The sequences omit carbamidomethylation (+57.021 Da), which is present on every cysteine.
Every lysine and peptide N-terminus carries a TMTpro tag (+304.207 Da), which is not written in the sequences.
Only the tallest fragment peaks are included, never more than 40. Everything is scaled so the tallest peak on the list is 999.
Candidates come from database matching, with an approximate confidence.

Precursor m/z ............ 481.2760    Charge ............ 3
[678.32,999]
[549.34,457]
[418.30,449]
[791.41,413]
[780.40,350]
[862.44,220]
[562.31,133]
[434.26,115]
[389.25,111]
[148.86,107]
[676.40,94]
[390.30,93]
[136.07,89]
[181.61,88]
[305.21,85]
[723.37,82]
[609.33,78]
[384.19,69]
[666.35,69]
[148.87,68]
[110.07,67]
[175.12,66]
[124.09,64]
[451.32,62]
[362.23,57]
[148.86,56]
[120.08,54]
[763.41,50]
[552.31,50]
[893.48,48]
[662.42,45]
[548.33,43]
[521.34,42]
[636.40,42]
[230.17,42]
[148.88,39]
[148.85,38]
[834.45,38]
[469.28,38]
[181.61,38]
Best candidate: LMLGGGGYTIR
Assignment confidence: very high
Modifications: only the fixed ones
Formula: C58[13C]7H109N15[15N]2O17S
Calculated mass: 1440.8084 Da
Bond coverage: 9 of 10
Order not fixed by the main ion series: T9-I10
Annotated peaks: 136.07: imm(Y) | 175.12: y1 | 305.21: cleaved tag | 389.25: y3 | 390.30: a1 | 418.30: b1 | 521.34: a2 | 549.34: b2 | 552.31: y4 | 609.33: y5 | 662.42: b3 | 666.35: y6 | 723.37: y7 | 780.40: y8 | 893.48: y9

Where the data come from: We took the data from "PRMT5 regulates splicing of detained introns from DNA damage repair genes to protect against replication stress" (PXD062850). The specimen is from Homo sapiens. The study asks why Merkel cell carcinoma cells are sensitive to PRMT5 inhibition. Cells were treated with a PRMT5 inhibitor for 4, 8 or 12 days and profiled by multiplexed TMT proteomics, alongside CRISPR screening and transcriptome analysis of detained intron splicing. Sample details: material: Merkel cell carcinoma cells. The proteins underwent trypsin digestion. The spectra come from Orbitrap Eclipse, and fragmentation was by HCD.